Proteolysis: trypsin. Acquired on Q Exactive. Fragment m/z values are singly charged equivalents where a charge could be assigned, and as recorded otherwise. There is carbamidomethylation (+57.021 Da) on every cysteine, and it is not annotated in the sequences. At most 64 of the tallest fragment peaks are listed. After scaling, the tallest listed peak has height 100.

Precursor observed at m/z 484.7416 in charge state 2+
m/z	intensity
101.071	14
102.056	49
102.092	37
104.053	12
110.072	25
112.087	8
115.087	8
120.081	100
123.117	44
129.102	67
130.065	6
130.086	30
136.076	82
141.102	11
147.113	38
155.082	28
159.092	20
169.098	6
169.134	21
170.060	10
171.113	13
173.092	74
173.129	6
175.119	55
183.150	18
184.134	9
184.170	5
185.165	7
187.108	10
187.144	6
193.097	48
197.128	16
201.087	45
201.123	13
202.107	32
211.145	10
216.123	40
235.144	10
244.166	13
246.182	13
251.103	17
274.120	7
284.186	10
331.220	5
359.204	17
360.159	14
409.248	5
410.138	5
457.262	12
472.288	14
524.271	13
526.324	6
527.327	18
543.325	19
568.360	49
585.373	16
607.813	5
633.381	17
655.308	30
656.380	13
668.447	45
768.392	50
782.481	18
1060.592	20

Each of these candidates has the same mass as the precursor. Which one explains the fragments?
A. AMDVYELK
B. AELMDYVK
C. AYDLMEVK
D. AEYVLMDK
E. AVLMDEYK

(B)
How many b and y ions match? 1 for A, 7 for B, 2 for C, 3 for D and 2 for E.

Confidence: very strong, 99%
Ions assigned: y1+ 147.11 | y2+ 246.18 | y3+ 409.25 | y4+ 524.27 | y5+ 655.31 | y6+ 768.39 | b2+ 201.09 | y1-H2O+ 129.10 | y1-NH3+ 130.09 | a2+ 173.09 | int(LMD) 360.16 | int(MDY) 410.14 | immonium E 102.06 | immonium M 104.05 | immonium Y 136.08